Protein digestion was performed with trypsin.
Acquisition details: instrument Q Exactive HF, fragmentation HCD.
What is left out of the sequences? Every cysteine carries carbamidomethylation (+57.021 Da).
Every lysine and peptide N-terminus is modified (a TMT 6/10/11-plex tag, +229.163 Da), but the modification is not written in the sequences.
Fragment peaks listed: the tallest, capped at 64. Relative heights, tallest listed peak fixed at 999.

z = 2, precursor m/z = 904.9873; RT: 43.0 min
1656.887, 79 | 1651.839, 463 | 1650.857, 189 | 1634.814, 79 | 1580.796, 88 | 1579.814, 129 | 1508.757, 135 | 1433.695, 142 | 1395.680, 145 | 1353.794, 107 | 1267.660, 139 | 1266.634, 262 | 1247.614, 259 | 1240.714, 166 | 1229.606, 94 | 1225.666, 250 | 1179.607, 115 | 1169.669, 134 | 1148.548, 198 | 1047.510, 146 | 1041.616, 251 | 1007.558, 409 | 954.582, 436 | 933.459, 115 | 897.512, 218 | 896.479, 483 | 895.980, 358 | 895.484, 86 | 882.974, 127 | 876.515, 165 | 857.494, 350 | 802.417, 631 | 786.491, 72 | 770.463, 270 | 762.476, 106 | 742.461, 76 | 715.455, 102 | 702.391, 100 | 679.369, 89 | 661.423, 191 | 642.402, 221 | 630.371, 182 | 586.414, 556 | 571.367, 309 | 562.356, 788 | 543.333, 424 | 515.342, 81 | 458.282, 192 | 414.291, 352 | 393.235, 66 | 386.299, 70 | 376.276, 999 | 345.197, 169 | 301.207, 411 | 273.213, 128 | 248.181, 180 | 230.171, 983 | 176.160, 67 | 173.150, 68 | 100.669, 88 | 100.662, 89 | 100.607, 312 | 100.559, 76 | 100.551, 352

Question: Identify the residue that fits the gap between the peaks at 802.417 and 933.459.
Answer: That is a gap of 131.042, so it matches methionine (M) (residue mass 131.040).

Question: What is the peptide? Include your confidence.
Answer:
1. ALESGDMNTVWK | 99%

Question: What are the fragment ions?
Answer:
y1 376.276
y2 562.356
y3 661.423
y4 762.476
y5 876.515
y6 1007.558
y8 1179.607
y9 1266.634
y10 1395.680
y11 1508.757
b1 301.207
b2 414.291
b3 543.333
b4 630.371
b6 802.417
b7 933.459
b8 1047.510
b9 1148.548
b10 1247.614
b11 1433.695
b10-H2O 1229.606
a1 273.213
a2 386.299
a3 515.342
prec-H2O^2 895.980
prec-NH3^2 896.479
intact tag 230.171

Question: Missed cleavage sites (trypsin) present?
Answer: Count: 0.